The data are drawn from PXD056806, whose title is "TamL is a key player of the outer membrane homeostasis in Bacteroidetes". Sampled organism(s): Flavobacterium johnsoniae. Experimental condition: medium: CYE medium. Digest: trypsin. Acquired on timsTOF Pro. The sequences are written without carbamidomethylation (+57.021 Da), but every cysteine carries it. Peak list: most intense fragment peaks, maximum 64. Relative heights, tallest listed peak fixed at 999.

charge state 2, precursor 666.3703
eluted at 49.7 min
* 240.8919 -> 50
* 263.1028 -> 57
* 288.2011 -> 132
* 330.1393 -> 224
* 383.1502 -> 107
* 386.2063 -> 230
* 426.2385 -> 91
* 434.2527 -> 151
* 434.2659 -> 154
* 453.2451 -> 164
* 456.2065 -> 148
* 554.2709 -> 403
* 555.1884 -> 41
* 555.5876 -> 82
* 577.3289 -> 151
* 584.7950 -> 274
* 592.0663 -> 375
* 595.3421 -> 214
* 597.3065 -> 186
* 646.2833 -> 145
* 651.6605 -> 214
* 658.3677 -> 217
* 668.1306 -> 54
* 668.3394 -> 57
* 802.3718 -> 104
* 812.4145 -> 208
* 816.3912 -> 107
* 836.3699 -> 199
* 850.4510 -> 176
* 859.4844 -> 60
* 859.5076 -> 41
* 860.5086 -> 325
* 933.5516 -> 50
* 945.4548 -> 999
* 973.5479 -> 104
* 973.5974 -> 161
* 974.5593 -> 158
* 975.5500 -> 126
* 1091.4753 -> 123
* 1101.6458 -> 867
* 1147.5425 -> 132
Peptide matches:
  TEKNPDFIVIR (prob. 99%)
Calculated mass: 1330.7245 Da
Error: +1.2 ppm
Backbone bonds with an ion: 5 of 10
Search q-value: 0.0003
From protein: Aminopeptidase (SAMN05444388_11423, A0A1M5UJM0)
Protein's organism: Flavobacterium johnsoniae
Residues the ladder does not order: T1-E2, P5-I8, I10-R11
Peak labels: b_8 = 945.4548; y_9 = 1101.6458; b_4-17 = 456.2065; y_2 = 288.2011; y_8 = 973.5479; y_7 = 859.5076